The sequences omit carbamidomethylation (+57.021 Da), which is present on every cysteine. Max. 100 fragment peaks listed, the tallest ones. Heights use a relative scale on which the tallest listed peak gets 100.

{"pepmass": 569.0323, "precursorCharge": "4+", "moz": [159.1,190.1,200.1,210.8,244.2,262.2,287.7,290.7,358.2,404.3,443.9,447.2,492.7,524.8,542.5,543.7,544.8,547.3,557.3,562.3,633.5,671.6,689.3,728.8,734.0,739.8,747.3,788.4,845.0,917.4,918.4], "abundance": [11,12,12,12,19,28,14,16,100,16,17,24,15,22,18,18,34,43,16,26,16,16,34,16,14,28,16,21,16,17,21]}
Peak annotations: no ion series assigned
Peptide matches: no peptide assigned
Precursor neutral mass: 2272.100 Da

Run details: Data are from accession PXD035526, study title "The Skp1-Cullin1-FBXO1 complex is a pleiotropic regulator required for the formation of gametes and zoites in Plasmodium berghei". The sample originates from Plasmodium berghei anka. The sample: strain: ANKA; extract: anti-HA co-immunoprecipitation. Fragment masses are of low resolution, good to about 0.5 m/z.